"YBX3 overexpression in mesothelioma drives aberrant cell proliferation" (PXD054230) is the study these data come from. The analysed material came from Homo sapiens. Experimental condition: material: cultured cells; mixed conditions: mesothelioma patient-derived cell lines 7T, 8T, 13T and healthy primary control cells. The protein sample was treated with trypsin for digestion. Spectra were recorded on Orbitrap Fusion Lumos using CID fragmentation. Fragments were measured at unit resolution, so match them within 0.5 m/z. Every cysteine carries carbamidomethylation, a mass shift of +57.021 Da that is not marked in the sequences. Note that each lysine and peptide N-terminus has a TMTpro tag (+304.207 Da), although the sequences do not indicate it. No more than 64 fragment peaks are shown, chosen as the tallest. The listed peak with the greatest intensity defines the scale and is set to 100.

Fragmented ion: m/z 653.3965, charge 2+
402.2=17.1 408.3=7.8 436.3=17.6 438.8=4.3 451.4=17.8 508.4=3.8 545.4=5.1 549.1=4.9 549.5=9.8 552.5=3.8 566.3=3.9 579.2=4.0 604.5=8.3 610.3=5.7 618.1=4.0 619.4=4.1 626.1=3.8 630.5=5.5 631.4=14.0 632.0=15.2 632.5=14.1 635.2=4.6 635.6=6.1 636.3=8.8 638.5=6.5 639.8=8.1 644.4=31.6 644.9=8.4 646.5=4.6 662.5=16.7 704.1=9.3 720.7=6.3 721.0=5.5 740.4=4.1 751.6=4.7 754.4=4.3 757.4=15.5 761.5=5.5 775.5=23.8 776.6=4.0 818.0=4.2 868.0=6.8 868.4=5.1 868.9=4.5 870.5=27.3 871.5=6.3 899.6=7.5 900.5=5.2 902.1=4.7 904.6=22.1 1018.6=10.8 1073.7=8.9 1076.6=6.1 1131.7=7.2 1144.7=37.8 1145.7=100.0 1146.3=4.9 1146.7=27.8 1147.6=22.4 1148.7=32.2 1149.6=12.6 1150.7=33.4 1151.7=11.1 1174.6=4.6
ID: MLLIENLR
Estimated confidence: 99%
Modifications: only the fixed ones; Precursor error: -2.0 ppm; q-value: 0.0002; Protein match: Integrin beta-4 (ITGB4, P16144); Protein positions: 1282-1289
Assigned peaks:
402.2 → y3
757.4 → y6
870.5 → y7
436.3 → b1
549.5 → b2
662.5 → b3
775.5 → b4
904.6 → b5
1018.6 → b6
1131.7 → b7
740.4 → y6-NH3
408.3 → a1
776.6 → b4+i
871.5 → y7+i